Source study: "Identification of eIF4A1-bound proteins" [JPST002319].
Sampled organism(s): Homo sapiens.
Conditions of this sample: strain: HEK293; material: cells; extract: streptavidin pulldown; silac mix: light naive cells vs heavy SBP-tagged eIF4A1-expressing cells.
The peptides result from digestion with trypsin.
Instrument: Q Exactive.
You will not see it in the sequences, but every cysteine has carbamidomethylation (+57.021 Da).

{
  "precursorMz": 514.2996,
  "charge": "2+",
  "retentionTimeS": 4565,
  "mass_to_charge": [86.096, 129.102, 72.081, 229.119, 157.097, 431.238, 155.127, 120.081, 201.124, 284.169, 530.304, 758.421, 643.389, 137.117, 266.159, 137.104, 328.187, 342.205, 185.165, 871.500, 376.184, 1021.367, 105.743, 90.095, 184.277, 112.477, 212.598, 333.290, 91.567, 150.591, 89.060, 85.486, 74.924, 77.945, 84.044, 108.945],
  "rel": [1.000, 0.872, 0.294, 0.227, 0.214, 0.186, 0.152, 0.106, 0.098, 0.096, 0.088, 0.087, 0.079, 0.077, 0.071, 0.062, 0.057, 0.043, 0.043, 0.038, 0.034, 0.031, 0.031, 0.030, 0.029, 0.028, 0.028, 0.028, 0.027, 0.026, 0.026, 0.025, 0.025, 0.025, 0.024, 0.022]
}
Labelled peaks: y1 +K(+8.01) 155.127 | y2 +E 284.169 | y3 +F 431.238 | y4 +V 530.304 | y5 +L 643.389 | y6 +D 758.421 | y7 +I 871.500 | b2 +GV 157.097 | y1-H2O 137.117 | y2-H2O 266.159 | a2 129.102 | int. ID-CO 201.124 | int. ID 229.119 | int. VID 328.187 | int. IDL 342.205 | int. VFE 376.184 | Imm-V 72.081 | Imm-E-H2O 84.044 | Imm-L/I 86.096 | Imm-F 120.081
Suggested sequence: GVIDLVFEK(+8.01)
Assignment confidence: 99%
Modifications: a heavy SILAC label on K9
Elemental formula: C42[13C]6H78N8[15N]2O14
Theoretical neutral mass: 1026.5841 Da
Mass error: +0.5 ppm
Share of listed intensity explained: 89%
Cleavages seen: 7 of 8
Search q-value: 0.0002
Protein: Eukaryotic translation initiation factor 4 gamma 3 (EIF4G3, O43432)
Residues: 790-798